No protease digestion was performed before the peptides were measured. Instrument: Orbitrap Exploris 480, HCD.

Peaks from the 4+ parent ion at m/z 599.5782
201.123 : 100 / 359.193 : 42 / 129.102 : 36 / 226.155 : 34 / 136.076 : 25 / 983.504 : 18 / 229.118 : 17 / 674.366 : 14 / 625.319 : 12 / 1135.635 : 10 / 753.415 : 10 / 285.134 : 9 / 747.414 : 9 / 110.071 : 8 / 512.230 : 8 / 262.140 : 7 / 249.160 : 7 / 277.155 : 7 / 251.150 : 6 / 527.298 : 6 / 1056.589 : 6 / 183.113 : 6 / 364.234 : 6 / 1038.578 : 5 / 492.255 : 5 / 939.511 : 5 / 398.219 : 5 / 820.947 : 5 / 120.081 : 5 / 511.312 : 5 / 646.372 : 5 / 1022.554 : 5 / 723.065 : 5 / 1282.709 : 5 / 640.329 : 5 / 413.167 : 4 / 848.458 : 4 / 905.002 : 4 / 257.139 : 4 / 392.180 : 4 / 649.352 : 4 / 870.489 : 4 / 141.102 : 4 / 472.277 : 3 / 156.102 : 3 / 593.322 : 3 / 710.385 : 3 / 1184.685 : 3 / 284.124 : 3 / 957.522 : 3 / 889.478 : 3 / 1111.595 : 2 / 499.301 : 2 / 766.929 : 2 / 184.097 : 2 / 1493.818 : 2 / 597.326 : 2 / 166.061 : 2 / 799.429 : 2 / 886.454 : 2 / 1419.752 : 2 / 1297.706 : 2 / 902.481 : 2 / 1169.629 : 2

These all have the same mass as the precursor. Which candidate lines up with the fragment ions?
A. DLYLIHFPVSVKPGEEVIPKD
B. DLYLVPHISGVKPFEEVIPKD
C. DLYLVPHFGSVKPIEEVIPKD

(A)
Matched b and y ions by option: 19 for A, 8 for B and 7 for C.

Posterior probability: 0.99
Explained peaks: 110.071 imm. H, 120.081 imm. F, 136.076 imm. Y, 201.123 a2, 226.155 int KP, 229.118 b2, 249.160 int LY-CO, 251.150 int IH, 257.139 int HF-CO, 262.140 y2, 277.155 int LY, 284.124 int PGE, 285.134 int HF, 359.193 y3, 364.234 int LIH, 392.180 b3, 398.219 int IHF, 413.167 int PGEE, 472.277 y4, 492.255 y9(2+), 527.298 int YLIH, 593.322 b10(2+), 597.326 y11-NH3(2+), 625.319 int PGEEVI, 649.352 y12(2+), 723.065 y19(3+), 747.414 y14(2+), 820.947 y15(2+), 848.458 b15(2+), 886.454 y8, 889.478 y16(2+), 902.481 b7, 983.504 y9, 1111.595 y10, 1297.706 y12, 1493.818 y14